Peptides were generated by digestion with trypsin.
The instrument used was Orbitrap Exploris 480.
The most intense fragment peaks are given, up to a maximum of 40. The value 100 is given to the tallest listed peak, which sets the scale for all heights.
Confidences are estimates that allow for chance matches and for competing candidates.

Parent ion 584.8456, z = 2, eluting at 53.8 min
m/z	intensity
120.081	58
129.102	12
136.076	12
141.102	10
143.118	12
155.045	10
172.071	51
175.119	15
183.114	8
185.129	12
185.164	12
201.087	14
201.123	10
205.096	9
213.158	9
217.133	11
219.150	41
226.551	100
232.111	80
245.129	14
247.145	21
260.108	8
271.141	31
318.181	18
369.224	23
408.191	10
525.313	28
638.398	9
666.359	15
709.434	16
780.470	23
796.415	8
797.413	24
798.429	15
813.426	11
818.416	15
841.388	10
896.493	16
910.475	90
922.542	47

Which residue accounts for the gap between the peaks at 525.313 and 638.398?
A gap of 113.085 fits leucine or isoleucine (L/I), residue mass 113.084.

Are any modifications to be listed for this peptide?
None.

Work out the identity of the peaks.
y1	175.119
y3	369.224
y5	525.313
y6	638.398
y7	709.434
y8	780.470
y10	922.542
b2	247.145
b3	318.181
a2	219.150
imm(F)	120.081

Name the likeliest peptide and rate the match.
FVAAAAIGVPPR
ID confidence: 99%
Alternative assignments: n/a

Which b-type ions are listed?
b2 and b3.

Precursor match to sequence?
m/z (calc) = 584.8455; error = +0.2 ppm.

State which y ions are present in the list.
y1, y3, y5, y6, y7, y8 and y10.

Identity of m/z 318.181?
Peak at m/z 318.181, assigned b3: the first 3 residues (FVA), charge 1+.